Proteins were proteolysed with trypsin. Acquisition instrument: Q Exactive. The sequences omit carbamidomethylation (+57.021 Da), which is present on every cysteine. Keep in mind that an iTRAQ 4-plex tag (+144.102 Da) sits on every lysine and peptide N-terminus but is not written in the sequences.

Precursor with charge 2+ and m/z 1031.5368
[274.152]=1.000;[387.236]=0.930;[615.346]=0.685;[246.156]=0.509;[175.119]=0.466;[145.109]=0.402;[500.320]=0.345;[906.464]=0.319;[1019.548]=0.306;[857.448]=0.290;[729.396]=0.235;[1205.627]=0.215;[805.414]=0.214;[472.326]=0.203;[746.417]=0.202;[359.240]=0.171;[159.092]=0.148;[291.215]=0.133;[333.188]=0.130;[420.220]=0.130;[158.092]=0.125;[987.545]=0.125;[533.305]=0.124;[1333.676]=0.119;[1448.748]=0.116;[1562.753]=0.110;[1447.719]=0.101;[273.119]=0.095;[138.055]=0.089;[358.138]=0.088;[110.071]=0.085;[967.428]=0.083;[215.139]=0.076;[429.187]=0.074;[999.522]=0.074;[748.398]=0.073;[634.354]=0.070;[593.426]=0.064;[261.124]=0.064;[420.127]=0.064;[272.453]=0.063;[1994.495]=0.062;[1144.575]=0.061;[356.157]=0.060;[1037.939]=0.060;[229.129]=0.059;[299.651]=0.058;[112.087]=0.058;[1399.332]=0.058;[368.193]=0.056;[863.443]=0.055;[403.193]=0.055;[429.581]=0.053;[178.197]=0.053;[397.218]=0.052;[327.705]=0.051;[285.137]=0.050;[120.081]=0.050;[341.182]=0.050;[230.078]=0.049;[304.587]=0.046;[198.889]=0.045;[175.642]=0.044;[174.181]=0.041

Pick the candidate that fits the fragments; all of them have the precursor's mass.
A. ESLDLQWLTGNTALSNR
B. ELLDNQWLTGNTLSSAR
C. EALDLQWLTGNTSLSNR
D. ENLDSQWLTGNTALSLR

Answer: B
Matching b and y ions: 2 for A, 20 for B, 2 for C and 2 for D.

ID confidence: 0.99
Marked peaks: imm. R-NH3 = 112.087 | intact tag = 145.109 | y1-NH3 = 158.092 | imm. W = 159.092 | y1 = 175.119 | internal-LT = 215.139 | y2-NH3 = 229.129 | internal-DN = 230.078 | y2 = 246.156 | internal-TGN = 273.119 | b1 = 274.152 | y3 = 333.188 | internal-DNQ = 358.138 | a2 = 359.240 | b2 = 387.236 | y4-NH3 = 403.193 | y4 = 420.220 | internal-NQW = 429.187 | a3 = 472.326 | b3 = 500.320 | y5 = 533.305 | b4 = 615.346 | y6 = 634.354 | b5 = 729.396 | y7 = 748.398 | y8 = 805.414 | b6 = 857.448 | y9 = 906.464 | y10 = 1019.548 | y11 = 1205.627 | y12 = 1333.676 | y13 = 1447.719 | y14 = 1562.753